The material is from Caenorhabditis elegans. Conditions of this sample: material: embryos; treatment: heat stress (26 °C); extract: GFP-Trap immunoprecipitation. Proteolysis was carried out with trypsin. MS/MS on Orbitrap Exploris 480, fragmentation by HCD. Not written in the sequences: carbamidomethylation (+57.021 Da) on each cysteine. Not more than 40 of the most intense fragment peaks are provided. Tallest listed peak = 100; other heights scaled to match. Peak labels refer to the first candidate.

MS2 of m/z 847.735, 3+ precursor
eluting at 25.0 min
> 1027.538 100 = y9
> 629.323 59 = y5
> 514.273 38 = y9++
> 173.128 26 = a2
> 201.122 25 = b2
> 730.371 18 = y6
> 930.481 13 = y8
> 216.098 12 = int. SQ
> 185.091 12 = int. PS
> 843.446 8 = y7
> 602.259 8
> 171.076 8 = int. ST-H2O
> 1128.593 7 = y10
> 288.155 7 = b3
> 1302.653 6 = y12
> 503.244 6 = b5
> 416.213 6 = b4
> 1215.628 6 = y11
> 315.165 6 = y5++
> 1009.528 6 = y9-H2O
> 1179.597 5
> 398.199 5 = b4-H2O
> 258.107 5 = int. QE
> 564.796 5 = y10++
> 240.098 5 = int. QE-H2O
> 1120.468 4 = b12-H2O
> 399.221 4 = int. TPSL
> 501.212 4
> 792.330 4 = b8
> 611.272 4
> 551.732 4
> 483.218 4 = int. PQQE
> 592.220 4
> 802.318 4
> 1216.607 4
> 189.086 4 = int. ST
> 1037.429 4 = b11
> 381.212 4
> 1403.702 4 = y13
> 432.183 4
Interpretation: SLSQSSSDASSTTSSTPSLTPQQEK (prob. 0.99)
Formula: C101H169N29O47
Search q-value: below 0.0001
Source protein: Glutaredoxin 3 (glrx-3, H2KZJ5)
Protein positions: 108-132
Neutral mass: 2540.183 Da